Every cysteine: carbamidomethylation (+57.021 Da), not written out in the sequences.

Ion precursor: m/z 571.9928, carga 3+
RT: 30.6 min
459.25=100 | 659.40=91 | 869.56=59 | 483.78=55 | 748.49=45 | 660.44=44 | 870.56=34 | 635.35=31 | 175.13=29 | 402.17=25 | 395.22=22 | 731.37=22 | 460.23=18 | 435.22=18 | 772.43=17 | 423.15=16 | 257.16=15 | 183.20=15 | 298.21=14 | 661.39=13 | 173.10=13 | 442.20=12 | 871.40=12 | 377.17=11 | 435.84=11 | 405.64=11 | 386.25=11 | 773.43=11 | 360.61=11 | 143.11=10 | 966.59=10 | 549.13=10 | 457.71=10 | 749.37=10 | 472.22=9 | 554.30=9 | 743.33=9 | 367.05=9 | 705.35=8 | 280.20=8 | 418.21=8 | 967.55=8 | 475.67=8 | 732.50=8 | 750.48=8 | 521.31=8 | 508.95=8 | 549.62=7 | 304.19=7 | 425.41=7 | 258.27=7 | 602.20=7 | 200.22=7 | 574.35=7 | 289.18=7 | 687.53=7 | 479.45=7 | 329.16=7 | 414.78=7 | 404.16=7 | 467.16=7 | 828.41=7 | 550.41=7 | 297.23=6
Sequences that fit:
#1 AKFSSNLPPISLGGAVR, 99%
PTMs: none
Matched intensity: 70%
Protein: Uncharacterized protein (CHLRE_10g459250v5, A8I0Y2)
Residues: 84-100
Species: Chlamydomonas reinhardtii
Measured neutral mass: 1712.957 Da
Stretches of unproven order: A1-K2, F3-S5, S11-L12, A15-V16
Explained peaks: 175.13 (y(1)), 173.10 (y(3)++), 402.17 (y(4)), 459.25 (y(5)), 659.40 (y(7)), 772.43 (y(8)), 869.56 (y(9)), 435.22 (y(9)++), 966.59 (y(10)), 483.78 (y(10)++), 200.22 (b(2)), 521.31 (b(5)), 635.35 (b(6)), 748.49 (b(7)), 423.15 (b(8)++), 472.22 (b(9)++), 257.16 (y(2)-NH3), 442.20 (y(5)-NH3), 183.20 (b(2)-NH3), 329.16 (b(3)-H2O), 731.37 (b(7)-NH3), 828.41 (b(8)-NH3), 460.23 (y(5) M+1), 660.44 (y(7) M+1), 732.50 (b(7)-NH3 M+1), 749.37 (b(7) M+1), 773.43 (y(8) M+1), 870.56 (y(9) M+1), 967.55 (y(10) M+1)

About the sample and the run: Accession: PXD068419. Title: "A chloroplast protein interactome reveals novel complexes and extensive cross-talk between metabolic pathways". Species: Chlamydomonas reinhardtii. The sample: material: cells; genotype: expressing Venus-3xFLAG-tagged chloroplast protein; treatment: anti-FLAG affinity purification; medium: TP medium, air bubbling, 150 umol photons m-2 s-1 light; extract: FLAG pull-down eluate, in-gel tryptic digest. The proteins underwent trypsin digestion. These spectra were measured on Orbitrap Fusion Lumos. The fragment scans are low resolution (about ±0.5 m/z).